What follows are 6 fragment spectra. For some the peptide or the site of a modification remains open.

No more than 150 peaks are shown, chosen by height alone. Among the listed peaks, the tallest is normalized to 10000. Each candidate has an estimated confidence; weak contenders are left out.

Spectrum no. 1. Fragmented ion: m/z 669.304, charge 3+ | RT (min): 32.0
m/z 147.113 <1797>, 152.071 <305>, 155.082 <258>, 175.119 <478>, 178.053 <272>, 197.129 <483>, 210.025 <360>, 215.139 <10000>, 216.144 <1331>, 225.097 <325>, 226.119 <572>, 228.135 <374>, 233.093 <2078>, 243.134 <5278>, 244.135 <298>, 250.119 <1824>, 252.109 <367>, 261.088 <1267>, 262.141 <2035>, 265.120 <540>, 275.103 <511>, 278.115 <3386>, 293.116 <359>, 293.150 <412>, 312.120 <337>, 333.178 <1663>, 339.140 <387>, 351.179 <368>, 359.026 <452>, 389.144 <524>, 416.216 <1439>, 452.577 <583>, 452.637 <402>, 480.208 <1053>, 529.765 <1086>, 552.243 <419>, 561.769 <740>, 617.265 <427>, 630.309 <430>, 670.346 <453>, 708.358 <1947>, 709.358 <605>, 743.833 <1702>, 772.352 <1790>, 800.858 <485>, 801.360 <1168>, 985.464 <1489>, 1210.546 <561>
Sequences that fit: {"LEYNYNSHNVYIM[+31.9898]ADK": "fairly confident, 85%"}
Calculated mass: 2004.8887 Da; Backbone bonds with an ion: 9 of 15; Source protein: Green fluorescent protein (GFP, P42212); Species: Aequorea victoria
Peak assignments:
- y1, 147.113
- y2, 262.141
- y3, 333.178
- y6, 772.352
- y8, 985.464
- y9 2+, 561.769
- y12 2+, 743.833
- y13 2+, 800.858
- b2, 243.134
- a2, 215.139
- SH internal, 225.097
- YN-CO internal, 250.119
- HN internal, 252.109
- EY-CO internal, 265.120
- EY-H2O internal, 275.103
- YN internal, 278.115
- EY internal, 293.116
- NSH internal, 339.140
- HNV internal, 351.179
- a2 13C, 216.144

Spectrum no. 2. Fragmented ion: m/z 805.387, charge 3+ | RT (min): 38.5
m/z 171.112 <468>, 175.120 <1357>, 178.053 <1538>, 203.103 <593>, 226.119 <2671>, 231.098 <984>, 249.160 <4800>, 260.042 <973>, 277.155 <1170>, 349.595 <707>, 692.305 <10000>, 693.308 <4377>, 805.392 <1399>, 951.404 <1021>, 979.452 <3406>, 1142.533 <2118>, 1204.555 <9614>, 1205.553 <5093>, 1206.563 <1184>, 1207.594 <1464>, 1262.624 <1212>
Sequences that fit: {"LYTEEAFDKLPQSTVPEM[+31.9898]QR": "doubtful, 35%"}
Peak assignments:
- y1, 175.120
- y5, 692.305
- y8, 979.452
- y10, 1204.555
- b2, 277.155
- y19-NH3 2+, 1142.533
- b8-H2O, 951.404
- a2, 249.160
- p 3+, 805.392
- TE-CO internal, 203.103
- PQ internal, 226.119
- TE internal, 231.098
- y5 13C, 693.308
- y10 13C, 1205.553
- y10 13C2, 1206.563

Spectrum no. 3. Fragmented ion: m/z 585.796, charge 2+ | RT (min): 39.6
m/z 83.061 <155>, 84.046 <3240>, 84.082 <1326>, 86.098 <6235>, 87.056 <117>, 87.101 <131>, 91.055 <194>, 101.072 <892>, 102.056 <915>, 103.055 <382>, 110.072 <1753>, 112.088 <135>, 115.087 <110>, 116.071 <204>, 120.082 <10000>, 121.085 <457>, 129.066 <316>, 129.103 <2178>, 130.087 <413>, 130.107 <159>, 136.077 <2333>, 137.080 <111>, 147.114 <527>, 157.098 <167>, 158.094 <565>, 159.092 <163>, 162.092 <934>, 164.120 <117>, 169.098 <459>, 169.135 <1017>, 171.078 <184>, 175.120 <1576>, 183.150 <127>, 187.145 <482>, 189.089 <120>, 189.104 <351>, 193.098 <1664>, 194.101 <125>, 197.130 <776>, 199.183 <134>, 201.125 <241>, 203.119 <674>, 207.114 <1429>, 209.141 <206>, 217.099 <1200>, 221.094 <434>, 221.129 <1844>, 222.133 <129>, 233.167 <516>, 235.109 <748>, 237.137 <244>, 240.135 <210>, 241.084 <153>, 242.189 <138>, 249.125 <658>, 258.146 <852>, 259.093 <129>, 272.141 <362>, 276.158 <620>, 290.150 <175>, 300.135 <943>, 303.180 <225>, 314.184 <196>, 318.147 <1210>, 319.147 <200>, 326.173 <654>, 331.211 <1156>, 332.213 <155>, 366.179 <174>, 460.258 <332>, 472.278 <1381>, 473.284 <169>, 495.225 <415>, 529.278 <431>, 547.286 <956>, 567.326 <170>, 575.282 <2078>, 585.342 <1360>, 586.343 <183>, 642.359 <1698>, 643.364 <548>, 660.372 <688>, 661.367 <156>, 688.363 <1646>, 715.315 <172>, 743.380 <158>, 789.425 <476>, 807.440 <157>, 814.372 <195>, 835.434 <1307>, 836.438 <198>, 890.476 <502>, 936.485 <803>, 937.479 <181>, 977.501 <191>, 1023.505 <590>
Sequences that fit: {"FSTFIS[+27.9949]EGVR": "fairly confident, 85%"}
Calculated mass: 1169.5717 Da; Backbone bonds with an ion: 8 of 9; Source protein: Transcription initiation factor TFIID subunit 6 (TAF6, P49848); Species: Homo sapiens
Peak assignments:
- y1, 175.120
- y3, 331.211
- y4, 460.258
- y5, 575.282
- y6, 688.363
- y7, 835.434
- y8, 936.485
- y9, 1023.505
- b2, 235.109
- y1-NH3, 158.094
- y3-NH3, 314.184
- b2-H2O, 217.099
- b3-H2O, 318.147
- a2, 207.114
- GV-CO internal, 129.103
- GV internal, 157.098
- ST-H2O internal, 171.078
- ST internal, 189.089
- TF-CO internal, 221.129
- TF internal, 249.125
- immonium E-H2O, 84.046
- immonium L/I, 86.098
- immonium E, 102.056
- immonium R-NH3, 112.088
- immonium F, 120.082
- immonium L/I 13C, 87.101
- immonium F 13C, 121.085
- GV-CO internal 13C, 130.107
- TF-CO internal 13C, 222.133
- b3-H2O 13C, 319.147
- y3 13C, 332.213
- y7 13C, 836.438

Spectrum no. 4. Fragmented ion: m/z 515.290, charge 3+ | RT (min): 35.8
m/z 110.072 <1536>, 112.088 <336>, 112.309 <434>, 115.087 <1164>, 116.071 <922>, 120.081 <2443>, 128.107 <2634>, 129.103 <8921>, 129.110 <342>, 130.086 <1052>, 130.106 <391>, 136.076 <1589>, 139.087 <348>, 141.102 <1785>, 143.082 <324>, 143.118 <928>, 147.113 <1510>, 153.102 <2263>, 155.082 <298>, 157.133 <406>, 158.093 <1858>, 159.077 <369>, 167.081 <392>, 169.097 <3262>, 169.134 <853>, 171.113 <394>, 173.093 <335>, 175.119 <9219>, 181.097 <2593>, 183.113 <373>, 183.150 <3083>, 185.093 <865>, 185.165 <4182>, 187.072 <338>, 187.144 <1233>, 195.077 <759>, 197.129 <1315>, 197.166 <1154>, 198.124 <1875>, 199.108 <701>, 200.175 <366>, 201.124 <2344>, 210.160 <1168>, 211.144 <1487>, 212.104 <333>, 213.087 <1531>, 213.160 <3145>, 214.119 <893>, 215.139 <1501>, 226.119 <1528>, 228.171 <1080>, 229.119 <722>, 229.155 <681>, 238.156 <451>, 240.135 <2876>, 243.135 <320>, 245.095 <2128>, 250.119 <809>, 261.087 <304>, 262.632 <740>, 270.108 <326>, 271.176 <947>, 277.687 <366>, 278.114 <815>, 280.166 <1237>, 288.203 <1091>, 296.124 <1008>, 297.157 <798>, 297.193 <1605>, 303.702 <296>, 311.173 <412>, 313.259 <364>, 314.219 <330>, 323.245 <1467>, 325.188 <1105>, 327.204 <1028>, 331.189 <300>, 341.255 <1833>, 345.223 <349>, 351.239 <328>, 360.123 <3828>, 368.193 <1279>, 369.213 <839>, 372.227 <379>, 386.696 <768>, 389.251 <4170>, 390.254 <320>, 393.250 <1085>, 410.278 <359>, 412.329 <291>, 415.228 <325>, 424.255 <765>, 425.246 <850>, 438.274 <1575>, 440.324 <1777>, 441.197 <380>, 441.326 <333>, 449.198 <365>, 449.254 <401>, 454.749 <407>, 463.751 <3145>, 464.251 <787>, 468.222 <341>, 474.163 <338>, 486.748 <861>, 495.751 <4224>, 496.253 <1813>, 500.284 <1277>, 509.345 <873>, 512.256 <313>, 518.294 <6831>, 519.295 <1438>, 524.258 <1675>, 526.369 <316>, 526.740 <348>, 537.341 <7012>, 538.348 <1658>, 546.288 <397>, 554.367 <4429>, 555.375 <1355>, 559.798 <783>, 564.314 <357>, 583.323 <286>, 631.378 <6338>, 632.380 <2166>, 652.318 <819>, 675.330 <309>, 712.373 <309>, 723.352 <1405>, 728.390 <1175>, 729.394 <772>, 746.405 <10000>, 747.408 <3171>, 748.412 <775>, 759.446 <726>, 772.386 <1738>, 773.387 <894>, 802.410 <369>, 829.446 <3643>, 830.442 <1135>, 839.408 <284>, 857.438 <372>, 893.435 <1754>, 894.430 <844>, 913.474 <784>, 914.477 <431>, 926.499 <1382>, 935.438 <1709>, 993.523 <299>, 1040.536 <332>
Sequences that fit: {"KVIVNPM[+15.9949]DLETIR": "confident, 99%"}
Calculated mass: 1542.8440 Da; Backbone bonds with an ion: 11 of 12; Source protein: Transcription initiation factor TFIID subunit 1 (TAF1, P21675); Species: Homo sapiens; Specificity: one end was not made by the enzyme
Peak assignments:
- y1, 175.119
- y2, 288.203
- y3, 389.251
- y4, 518.294
- y5, 631.378
- y6, 746.405
- y7, 893.435
- y8 2+, 495.751
- b2, 228.171
- b3, 341.255
- b4, 440.324
- b5, 554.367
- b5 2+, 277.687
- b8, 913.474
- y1-NH3, 158.093
- y2-NH3, 271.176
- y3-NH3, 372.227
- y4-H2O, 500.284
- y6-H2O, 728.390
- y7-CH4SO, 829.446
- y8-CH4SO, 926.499
- y8-CH4SO 2+, 463.751
- y8-H2O 2+, 486.748
- y9-CH4SO, 1040.536
- b2-H2O, 210.160
- b2-NH3, 211.144
- b3-H2O, 323.245
- b5-NH3, 537.341
- a2, 200.175
- a3, 313.259
- a4, 412.329
- a5, 526.369
- VNP internal, 311.173
- IVN internal, 327.204
- PM[+15.9949]D internal, 360.123
- IVNP internal, 424.255
- NPM[+15.9949]D internal, 474.163
- immonium R-NH3, 112.088
- y3 13C, 390.254
- b4 13C, 441.326
- y8-CH4SO 2+ 13C, 464.251
- y8 2+ 13C, 496.253
- y4 13C, 519.295
- b5-NH3 13C, 538.348
- b5 13C, 555.375
- y5 13C, 632.380
- y6-H2O 13C, 729.394
- y6 13C, 747.408
- y6 13C2, 748.412
- y7-CH4SO 13C, 830.442
- b8 13C, 914.477

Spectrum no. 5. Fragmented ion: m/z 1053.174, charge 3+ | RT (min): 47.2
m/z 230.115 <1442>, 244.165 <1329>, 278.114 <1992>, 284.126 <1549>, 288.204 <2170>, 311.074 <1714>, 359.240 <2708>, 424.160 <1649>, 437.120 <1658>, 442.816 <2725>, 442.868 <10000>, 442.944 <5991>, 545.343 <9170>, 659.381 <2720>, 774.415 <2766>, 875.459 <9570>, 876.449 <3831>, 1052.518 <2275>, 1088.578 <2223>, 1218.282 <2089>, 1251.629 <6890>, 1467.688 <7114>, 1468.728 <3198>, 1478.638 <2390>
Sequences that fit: {"QTAEESGITNSASSTLLSEYNVTN[+0.9840]NSVALR": "leaning, 70%", "QTAEESGITNSASSTLLSEYNVTNN[+0.9840]SVALR": "doubtful, 20%"}
Same sequence; the site is what is uncertain.
Source protein: Cell division cycle 5-like protein (CDC5L, Q99459); Species: Homo sapiens
Peak assignments, taking the likeliest candidate:
- y2, 288.204
- y3, 359.240
- y5, 545.343
- y6, 659.381
- y7, 774.415
- y8, 875.459
- y10, 1088.578
- y11, 1251.629
- y13, 1467.688
- b2, 230.115
- b3-NH3, 284.126
- YN internal, 278.114

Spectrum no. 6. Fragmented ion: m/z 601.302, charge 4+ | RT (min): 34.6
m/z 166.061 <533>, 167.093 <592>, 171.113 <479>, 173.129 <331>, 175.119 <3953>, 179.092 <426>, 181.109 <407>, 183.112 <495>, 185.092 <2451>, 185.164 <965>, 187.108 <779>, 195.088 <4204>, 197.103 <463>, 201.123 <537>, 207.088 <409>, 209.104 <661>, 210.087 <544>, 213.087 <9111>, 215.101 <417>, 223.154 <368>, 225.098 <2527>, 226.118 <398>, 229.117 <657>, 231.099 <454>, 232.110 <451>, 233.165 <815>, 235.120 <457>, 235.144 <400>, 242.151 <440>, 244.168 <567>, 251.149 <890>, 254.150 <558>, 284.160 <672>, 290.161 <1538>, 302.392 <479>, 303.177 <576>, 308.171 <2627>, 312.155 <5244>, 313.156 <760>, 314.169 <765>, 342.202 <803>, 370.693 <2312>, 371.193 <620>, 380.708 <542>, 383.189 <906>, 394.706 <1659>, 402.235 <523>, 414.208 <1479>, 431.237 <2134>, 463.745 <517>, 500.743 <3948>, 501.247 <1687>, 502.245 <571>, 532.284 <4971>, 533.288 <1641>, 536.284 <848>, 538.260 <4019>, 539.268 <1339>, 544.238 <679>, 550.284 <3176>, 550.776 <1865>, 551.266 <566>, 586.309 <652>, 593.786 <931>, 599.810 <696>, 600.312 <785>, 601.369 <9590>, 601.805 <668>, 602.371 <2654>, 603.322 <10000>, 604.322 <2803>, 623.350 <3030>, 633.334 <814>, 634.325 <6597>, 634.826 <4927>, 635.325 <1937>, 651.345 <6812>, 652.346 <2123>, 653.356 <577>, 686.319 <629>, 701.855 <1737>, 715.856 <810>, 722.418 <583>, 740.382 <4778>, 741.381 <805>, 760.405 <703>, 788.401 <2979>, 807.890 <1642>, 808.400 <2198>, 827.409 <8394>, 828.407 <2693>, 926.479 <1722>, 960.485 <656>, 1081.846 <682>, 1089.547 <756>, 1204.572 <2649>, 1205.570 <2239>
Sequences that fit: {"HGITELHPDVVS[+27.9949]YVSHATQQR": "fairly confident, 90%"}
Calculated mass: 2401.1775 Da; Backbone bonds with an ion: 17 of 20; Source protein: Transcription initiation factor TFIID subunit 4 (TAF4, O00268); Species: Homo sapiens
Peak assignments:
- y1, 175.119
- y2, 303.177
- y3, 431.237
- y4, 532.284
- y5, 603.322
- y6, 740.382
- y6 2+, 370.693
- y7, 827.409
- y7 2+, 414.208
- y8, 926.479
- y8 2+, 463.745
- y9, 1089.547
- y10, 1204.572
- y12 2+, 701.855
- y14 2+, 807.890
- b2, 195.088
- b3, 308.171
- b5, 538.260
- b6, 651.345
- b7, 788.401
- b7 2+, 394.706
- b9 2+, 500.743
- b10 2+, 550.284
- y10-H2O 2+, 593.786
- b3-H2O, 290.161
- b6-H2O, 633.334
- a2, 167.093
- a6, 623.350
- a7, 760.405
- GI internal, 171.113
- HA-CO internal, 181.109
- PD-CO internal, 185.092
- VS internal, 187.108
- SH-CO internal, 197.103
- SH-H2O internal, 207.088
- HA internal, 209.104
- PD internal, 213.087
- DV internal, 215.101
- LH-CO internal, 223.154
- SH internal, 225.098
- TE internal, 231.099
- HP internal, 235.120
- LH internal, 251.149
- PDV internal, 312.155
- DVV internal, 314.169
- PDV internal 13C, 313.156
- y6 2+ 13C, 371.193
- b9 2+ 13C, 501.247
- y4 13C, 533.288
- b5 13C, 539.268
- y5 13C, 604.322
- b6 13C, 652.346
- y6 13C, 741.381
- y7 13C, 828.407
- y10 13C, 1205.570

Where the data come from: The specimen is from Homo sapiens. The study asks which proteins interact with the autophagy receptor CALCOCO1 and how it mediates ER-phagy. EGFP-CALCOCO1 was immunoprecipitated from stably expressing HEK293 cells and bound proteins were identified by mass spectrometry, filtered against a GFP control pull-down. Experimental condition: strain: Flp-In T-REx HEK293; material: cell lysate; genotype: stable expression of EGFP-CALCOCO1; treatment: bait: EGFP-CALCOCO1; extract: GFP immunoprecipitate. The proteins were cleaved with trypsin. Spectra were acquired by HCD fragmentation; the instrument was Q Exactive.